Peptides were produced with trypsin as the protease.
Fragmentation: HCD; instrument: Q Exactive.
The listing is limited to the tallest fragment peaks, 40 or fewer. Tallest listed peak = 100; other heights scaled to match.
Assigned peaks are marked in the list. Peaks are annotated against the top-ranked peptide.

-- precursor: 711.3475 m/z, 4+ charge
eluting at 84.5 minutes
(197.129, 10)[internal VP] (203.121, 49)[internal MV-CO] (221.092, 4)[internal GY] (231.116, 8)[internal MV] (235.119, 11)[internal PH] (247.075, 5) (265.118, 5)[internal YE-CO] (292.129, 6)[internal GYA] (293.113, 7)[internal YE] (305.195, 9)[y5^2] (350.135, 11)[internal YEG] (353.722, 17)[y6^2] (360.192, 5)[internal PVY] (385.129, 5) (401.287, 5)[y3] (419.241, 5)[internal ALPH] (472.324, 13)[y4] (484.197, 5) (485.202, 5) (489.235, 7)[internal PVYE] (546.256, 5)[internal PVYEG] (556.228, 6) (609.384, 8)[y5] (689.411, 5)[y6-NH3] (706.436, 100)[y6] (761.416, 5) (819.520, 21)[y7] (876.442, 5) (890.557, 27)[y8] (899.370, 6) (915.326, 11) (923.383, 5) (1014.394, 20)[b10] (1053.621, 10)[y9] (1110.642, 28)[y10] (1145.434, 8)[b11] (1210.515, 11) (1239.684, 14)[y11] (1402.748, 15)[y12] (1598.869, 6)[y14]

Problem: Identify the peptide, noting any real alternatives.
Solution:
#1 VC[Carbamidomethyl]DSGDGVSHMVPVYEGYALPHAILR: 99%

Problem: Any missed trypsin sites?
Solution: Count: 0.

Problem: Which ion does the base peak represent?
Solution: The ion y6 accounts for m/z 706.436: the last 6 residues (PHAILR), charge 1+.

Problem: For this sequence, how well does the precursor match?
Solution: The m/z calculates to 711.3467, so the error is +1.1 ppm.